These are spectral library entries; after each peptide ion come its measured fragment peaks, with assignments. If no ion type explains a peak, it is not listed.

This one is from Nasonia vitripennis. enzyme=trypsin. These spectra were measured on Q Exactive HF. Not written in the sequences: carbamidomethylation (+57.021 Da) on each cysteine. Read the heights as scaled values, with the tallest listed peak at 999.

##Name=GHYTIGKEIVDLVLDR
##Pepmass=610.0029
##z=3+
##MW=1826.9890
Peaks
* 136.08,663 <immonium Y>
* 167.09,263 <a2+>
* 175.12,671 <y1+>
* 186.12,180 <internal GK>
* 187.14,198 <internal TI-CO>
* 195.09,999 <b2+>
* 197.13,208 <internal TI-H2O>
* 201.12,388 <internal DL-CO>
* 215.14,410 <internal TI>
* 229.12,165 <internal DL>
* 358.15,370 <b3+>
* 403.23,251 <y3+>
* 502.30,318 <y4+>
* 615.38,504 <y5+>
* 730.41,808 <y6+>
* 817.46,240 <y14++>
* 829.48,719 <y7+>
* 942.56,303 <y8+>
* 1071.61,237 <y9+>
//
Reliability: 0.99

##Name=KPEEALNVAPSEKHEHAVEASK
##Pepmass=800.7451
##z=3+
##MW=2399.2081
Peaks
* 226.16,267 <b2+>
* 234.14,313 <y2+>
* 305.18,288 <y3+>
* 434.22,202 <y4+>
* 504.25,310 <y9++>
* 568.29,90 <y10++>
* 668.36,168 <b6+>
* 724.86,442 <y13++>
* 741.39,211 <y7+>
* 758.04,328 <y21+++>
* 760.38,194 <y14++>
* 782.40,252 <b7+>
* 794.74,321 <prec-H2O+++>
* 795.07,999 <prec-NH3+++>
* 830.41,82 <b15++>
* 870.43,204 <y8+>
* 881.47,371 <b8+>
* 952.51,436 <b9+>
* 958.99,145 <y18++>
* 1007.49,405 <y9+>
* 1023.50,157 <y19++>
* 1048.52,198 <b19++>
* 1088.03,222 <y20++>
* 1128.05,82 <y21-NH3++>
* 1265.63,170 <b12+>
* 1393.74,92 <b13+>
* 1448.71,405 <y13+>
//
Reliability: 0.99

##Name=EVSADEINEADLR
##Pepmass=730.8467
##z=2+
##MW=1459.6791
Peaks
* 102.05,120 <a1+>
* 175.12,572 <y1+>
* 201.12,999 <a2+>
* 211.11,144 <b2-H2O+>
* 229.12,332 <b2+>
* 274.10,173 <internal SAD>
* 288.20,427 <y2+>
* 298.14,194 <b3-H2O+>
* 474.27,123 <y4+>
* 484.20,112 <b5-H2O+>
* 603.31,109 <y5+>
* 717.35,497 <y6+>
* 830.43,339 <y7+>
* 959.48,253 <y8+>
* 1074.50,309 <y9+>
* 1145.54,149 <y10+>
* 1232.57,423 <y11+>
//
Reliability: 0.99

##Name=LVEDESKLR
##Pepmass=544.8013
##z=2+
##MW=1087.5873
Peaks
* 84.08,162 <immonium K-NH3>
* 86.10,623 <immonium L/I>
* 102.06,92 <immonium E>
* 175.12,118 <y1+>
* 185.16,999 <a2+>
* 201.12,40 <internal VE-CO>
* 213.16,388 <b2+>
* 229.12,41 <internal VE>
* 288.20,44 <y2+>
* 429.72,188 <y7-H2O++>
* 438.72,192 <y7++>
* 488.26,213 <y8++>
* 503.33,128 <y4+>
* 632.37,159 <y5+>
* 747.40,287 <y6+>
* 858.43,94 <y7-H2O+>
* 876.44,843 <y7+>
* 975.51,61 <y8+>
//
Reliability: 0.99

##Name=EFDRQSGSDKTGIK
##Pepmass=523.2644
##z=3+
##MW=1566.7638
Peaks
* 120.08,175 <immonium F>
* 129.10,999 <y1-H2O+>
* 130.09,500 <y1-NH3+>
* 147.11,629 <y1+>
* 249.12,233 <a2+>
* 418.27,150 <y4+>
* 517.26,391 <prec-H2O+++>
* 530.24,82 <b4-H2O+>
* 546.35,84 <y5+>
* 547.26,99 <internal FDRQ>
* 646.33,308 <y12++>
* 658.29,186 <b5-H2O+>
* 661.38,82 <y6+>
* 731.39,188 <y7-NH3+>
* 748.41,104 <y7+>
* 805.43,206 <y8+>
//
Reliability: 0.99